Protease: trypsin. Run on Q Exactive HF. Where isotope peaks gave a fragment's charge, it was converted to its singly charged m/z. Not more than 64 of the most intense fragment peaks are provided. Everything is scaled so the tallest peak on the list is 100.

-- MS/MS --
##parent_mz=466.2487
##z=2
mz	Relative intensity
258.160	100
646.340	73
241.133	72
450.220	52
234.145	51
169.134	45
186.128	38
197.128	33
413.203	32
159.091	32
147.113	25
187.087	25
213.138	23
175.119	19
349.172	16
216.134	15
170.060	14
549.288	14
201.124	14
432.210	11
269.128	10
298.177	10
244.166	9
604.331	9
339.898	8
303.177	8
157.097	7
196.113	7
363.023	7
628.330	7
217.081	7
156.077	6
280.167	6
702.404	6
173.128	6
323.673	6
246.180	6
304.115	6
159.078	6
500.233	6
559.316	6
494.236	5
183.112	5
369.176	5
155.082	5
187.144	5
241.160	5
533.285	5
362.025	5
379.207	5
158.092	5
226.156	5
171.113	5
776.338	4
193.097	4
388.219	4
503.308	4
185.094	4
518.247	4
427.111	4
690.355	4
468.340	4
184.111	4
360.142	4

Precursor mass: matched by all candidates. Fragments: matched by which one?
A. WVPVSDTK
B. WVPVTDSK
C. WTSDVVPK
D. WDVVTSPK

Option: B; peptide: WVPVTDSK. Per candidate, the matched b and y ions number 5 for A, 7 for B, 2 for C and 2 for D.

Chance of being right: 99%
Peak assignments: y1 (147.113) | immonium W (159.091) | VP-CO internal (169.134) | VT-CO internal (173.128) | VT-H2O internal (183.112) | VP internal (197.128) | VT internal (201.124) | y2-H2O (216.134) | TD internal (217.081) | y2 (234.145) | a2 (258.160) | PVT-H2O internal (280.167) | PVT internal (298.177) | TDS internal (304.115) | y6 2+ (323.673) | y3 (349.172) | PVTD internal (413.203) | y4-H2O (432.210) | y4 (450.220) | PVTDS internal (500.233) | y5 (549.288) | y6-H2O (628.330) | y6 (646.340)